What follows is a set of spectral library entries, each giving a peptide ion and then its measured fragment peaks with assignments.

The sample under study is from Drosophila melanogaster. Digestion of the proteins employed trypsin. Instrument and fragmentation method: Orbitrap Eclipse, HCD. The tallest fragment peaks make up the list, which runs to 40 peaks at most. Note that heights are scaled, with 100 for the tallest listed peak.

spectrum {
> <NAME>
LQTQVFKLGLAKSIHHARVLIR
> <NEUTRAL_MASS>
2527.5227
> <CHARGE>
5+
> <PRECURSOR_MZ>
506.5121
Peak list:
175.119   18.7 <y1>
195.077   12.4
200.139   10.5 <internal AK>
212.103   9.1 <internal QT-H2O>
225.123   13.9 <b2-NH3>
230.114   42.0 <internal QT>
242.150   21.1 <b2>
276.171   14.6 <internal FK>
323.135   16.6
341.145   15.1
432.780   13.1 <y7²⁺>
467.959   9.9
501.310   26.4 <y8²⁺>
524.327   27.2 <y14³⁺>
524.661   30.1 <y14³⁺+i>
543.087   24.5
543.336   22.0
557.851   19.1 <y9²⁺>
562.022   31.8 <y15³⁺>
572.602   14.4
572.853   23.1
573.104   16.0
595.860   19.3
596.109   23.3
596.359   20.7
600.115   19.6
600.363   64.0 <b11²⁺>
600.613   70.2
601.368   100.0 <y10²⁺>
604.720   30.6 <y16³⁺>
653.743   48.5 <y17³⁺>
665.415   47.1 <y11²⁺>
686.765   30.3 <y18³⁺>
687.099   47.2 <y18³⁺+i>
700.934   60.3 <y12²⁺>
723.778   14.8
757.474   13.8 <y13²⁺>
785.986   81.1 <y14²⁺>
842.528   59.4 <y15²⁺>
906.575   14.5 <y16²⁺>
}
Reliability: near certain, 99%

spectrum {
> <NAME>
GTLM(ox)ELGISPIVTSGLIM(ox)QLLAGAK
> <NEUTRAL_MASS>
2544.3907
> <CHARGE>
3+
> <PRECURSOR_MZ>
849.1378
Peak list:
171.113   16.7 <internal LG>
181.616   53.7
183.149   26.2 <internal PI-CO>
201.123   13.9 <y2-NH3>
211.144   31.4 <internal PI>
225.185   45.1
254.150   14.9 <b3-H2O>
275.171   47.6 <y3>
298.177   14.7 <internal ISP>
310.213   16.2 <internal PIV>
346.208   56.7 <y4>
397.243   14.6 <internal SPIV>
403.199   17.2
459.292   43.9 <y5>
530.228   14.1 <b5-H2O>
572.377   23.2 <y6>
597.324   15.4 <b6-CH4SO>
643.310   22.2 <b6-H2O>
661.322   16.7 <b6>
700.433   27.6 <y7>
783.469   31.5 <y8-CH4SO>
813.416   22.4 <b8-H2O>
831.427   36.8 <b8>
847.468   100.0 <y8>
896.559   35.2 <y9-CH4SO>
900.449   47.9 <b9-H2O>
918.457   31.5 <b9>
933.532   15.6
960.550   39.3 <y9>
1066.653   21.0 <y11-CH4SO>
1073.632   20.5 <y10>
1097.539   14.3
1128.596   25.5 <b11>
1130.656   41.4 <y11>
1153.693   23.2 <y12-CH4SO>
1217.691   45.8 <y12>
1254.737   18.4 <y13-CH4SO>
1255.745   29.3
1318.736   69.3 <y13>
1417.807   34.0 <y14>
}
Reliability: near certain, 99%